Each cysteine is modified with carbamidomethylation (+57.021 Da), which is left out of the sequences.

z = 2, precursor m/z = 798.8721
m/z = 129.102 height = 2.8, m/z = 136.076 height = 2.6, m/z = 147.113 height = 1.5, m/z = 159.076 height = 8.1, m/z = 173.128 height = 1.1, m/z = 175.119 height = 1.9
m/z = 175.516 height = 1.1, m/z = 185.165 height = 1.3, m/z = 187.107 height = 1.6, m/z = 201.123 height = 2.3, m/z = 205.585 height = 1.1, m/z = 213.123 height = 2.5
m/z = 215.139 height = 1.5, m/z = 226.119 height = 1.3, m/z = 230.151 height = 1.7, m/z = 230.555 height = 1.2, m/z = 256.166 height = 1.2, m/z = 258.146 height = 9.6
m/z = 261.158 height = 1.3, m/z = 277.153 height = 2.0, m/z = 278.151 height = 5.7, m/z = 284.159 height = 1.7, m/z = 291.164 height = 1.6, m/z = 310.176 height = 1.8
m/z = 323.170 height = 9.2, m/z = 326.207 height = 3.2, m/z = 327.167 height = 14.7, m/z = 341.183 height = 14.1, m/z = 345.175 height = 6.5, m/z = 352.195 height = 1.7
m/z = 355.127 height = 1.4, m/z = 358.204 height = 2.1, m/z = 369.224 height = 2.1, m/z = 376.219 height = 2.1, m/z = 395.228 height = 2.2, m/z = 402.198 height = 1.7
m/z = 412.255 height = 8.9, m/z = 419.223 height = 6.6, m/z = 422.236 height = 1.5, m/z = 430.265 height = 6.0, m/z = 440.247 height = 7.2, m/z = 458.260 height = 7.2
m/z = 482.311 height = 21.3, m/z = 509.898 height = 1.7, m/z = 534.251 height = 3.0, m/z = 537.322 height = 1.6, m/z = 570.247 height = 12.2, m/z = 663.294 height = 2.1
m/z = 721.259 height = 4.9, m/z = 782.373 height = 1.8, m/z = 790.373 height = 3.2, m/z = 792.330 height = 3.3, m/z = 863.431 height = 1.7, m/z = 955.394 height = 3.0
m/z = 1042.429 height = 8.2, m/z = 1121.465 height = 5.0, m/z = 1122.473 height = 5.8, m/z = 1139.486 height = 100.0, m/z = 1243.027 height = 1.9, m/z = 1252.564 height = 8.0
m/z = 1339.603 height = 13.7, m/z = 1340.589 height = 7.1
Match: TGVSLPSYEEDQGSK
ID confidence: 99%
Modifications: none
Calculated monoisotopic mass: 1595.7315 Da
Explained intensity: 68%
Species: Homo sapiens
Observed mass: 1595.730 Da
Stretches of unproven order: T1-G2, G13-S14
Peak assignments: y1-H2O+ at 129.102; immonium Y at 136.076; y1+ at 147.113; b2+ at 159.076; int SL-CO at 173.128; int VS at 187.107; int SL at 201.123; a3+ at 230.151; b3+ at 258.146; y3+ at 291.164; b4-H2O+ at 327.167; b4+ at 345.175; y4-NH3+ at 402.198; y4+ at 419.223; a5+ at 430.265; b5-H2O+ at 440.247; b5+ at 458.260; y5+ at 534.251; y10++ at 570.247; y6+ at 663.294; prec-NH3++ at 790.373; y7+ at 792.330; y8+ at 955.394; y9+ at 1042.429; y10-H2O+ at 1121.465; y10-NH3+ at 1122.473; y10+ at 1139.486; y11+ at 1252.564; y12+ at 1339.603

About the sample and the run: Sample source (organism): Homo sapiens. Fragmentation was carried out by HCD.